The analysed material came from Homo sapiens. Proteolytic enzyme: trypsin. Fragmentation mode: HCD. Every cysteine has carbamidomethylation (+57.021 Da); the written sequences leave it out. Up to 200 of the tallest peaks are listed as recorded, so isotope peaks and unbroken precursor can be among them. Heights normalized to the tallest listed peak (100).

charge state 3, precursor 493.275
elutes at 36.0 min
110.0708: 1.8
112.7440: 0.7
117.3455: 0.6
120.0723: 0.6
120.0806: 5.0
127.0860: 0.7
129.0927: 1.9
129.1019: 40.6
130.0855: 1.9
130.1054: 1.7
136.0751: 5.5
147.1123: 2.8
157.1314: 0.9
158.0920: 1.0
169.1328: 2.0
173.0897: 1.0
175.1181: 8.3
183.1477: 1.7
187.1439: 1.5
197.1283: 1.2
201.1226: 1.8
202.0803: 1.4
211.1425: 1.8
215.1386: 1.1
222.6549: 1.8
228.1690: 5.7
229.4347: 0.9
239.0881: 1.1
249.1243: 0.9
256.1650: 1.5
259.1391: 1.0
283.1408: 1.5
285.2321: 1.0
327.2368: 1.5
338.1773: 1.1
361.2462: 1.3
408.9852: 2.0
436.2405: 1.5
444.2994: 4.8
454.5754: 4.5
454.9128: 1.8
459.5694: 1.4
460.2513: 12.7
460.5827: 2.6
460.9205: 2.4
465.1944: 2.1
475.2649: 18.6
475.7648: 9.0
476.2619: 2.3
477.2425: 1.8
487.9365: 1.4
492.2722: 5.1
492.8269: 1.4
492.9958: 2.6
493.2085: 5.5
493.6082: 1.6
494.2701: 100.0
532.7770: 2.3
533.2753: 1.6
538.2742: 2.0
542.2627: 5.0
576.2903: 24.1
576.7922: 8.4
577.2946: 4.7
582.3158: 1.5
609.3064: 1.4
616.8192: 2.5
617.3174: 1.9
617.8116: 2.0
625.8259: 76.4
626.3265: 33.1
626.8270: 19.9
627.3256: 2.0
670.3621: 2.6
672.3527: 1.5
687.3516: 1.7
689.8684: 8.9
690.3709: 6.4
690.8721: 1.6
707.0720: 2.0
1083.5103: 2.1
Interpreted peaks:
* 136.0751 = imm. Y
* 158.0920 = y1-NH3
* 175.1181 = y1
* 211.1425 = b2-NH3
* 222.6549 = y3²⁺
* 228.1690 = b2
* 327.2368 = b3
* 444.2994 = y3
* 460.2513 = b8²⁺
* 465.1944 = internal VSDY
* 475.2649 = y7²⁺
* 475.7648 = y7²⁺ iso1
* 476.2619 = y7²⁺ iso2
* 532.7770 = y8²⁺
* 533.2753 = y8²⁺ iso1
* 576.2903 = y9²⁺
* 576.7922 = y9²⁺ iso1
* 577.2946 = y9²⁺ iso2
* 616.8192 = y10-H2O²⁺
* 617.3174 = y10-H2O²⁺ iso1
* 625.8259 = y10²⁺
* 626.3265 = y10²⁺ iso1
* 626.8270 = y10²⁺ iso2
* 627.3256 = y10²⁺ iso3
* 670.3621 = y5-NH3
* 689.8684 = y11²⁺
* 690.3709 = y11²⁺ iso1
* 690.8721 = y11²⁺ iso2
Candidate peptides:
- VKVSDYVQDRIR: confident
Molecular formula: C64H108N20O20 | Calculated monoisotopic mass: 1476.8049 Da | Explained intensity: 53% | Precursor neutral mass: 1476.803 Da